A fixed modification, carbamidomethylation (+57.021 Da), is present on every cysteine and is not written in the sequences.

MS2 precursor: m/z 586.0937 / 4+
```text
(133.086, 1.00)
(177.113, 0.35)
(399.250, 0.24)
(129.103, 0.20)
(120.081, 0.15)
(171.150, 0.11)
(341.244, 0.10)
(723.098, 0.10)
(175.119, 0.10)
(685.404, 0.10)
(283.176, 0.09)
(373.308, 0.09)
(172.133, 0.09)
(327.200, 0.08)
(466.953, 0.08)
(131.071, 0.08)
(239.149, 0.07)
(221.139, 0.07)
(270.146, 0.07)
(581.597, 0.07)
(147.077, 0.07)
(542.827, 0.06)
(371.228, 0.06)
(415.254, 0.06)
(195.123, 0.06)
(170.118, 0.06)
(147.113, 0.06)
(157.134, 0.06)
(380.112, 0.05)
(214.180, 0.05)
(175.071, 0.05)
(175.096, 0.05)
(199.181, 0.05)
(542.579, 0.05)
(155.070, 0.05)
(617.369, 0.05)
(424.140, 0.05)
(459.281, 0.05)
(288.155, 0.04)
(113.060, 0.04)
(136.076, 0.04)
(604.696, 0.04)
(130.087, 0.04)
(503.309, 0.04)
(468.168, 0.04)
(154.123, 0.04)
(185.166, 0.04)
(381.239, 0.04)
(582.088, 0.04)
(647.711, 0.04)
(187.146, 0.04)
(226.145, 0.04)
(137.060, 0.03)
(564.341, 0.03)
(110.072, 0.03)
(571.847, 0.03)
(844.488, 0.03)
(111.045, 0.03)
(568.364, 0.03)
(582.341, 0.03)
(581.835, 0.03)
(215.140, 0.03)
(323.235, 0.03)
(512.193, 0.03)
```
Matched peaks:
723.098,y22^3
685.404,y21^3
466.953,y15^3
270.146,b3-H2O
147.077,a2
542.827,y22^4 iso1
175.071,b2
542.579,y22^4
288.155,b3
604.696,y19^3
582.088,precursor-NH3^4 iso1
647.711,y20^3
571.847,y12^2
844.488,y9
582.341,precursor-NH3^4 iso2
581.835,precursor-NH3^4
Leading candidate: SSLLEKGLDGAKKAVGGLGKLGKD (highly likely)
Modified residues: none
Elemental formula: C102H181N29O33
Monoisotopic mass: 2340.3377 Da
Bonds covered: 7 of 23
Protein's organism: Homo sapiens
Measured neutral mass: 2340.346 Da
Residues whose order the peaks leave open: K6-D9, G10-K12, K13-V15, G16-D24

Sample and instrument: The sample material stems from Homo sapiens. The sample: method: Q Exactive, LC-MS/MS. Note that fragmentation was by HCD.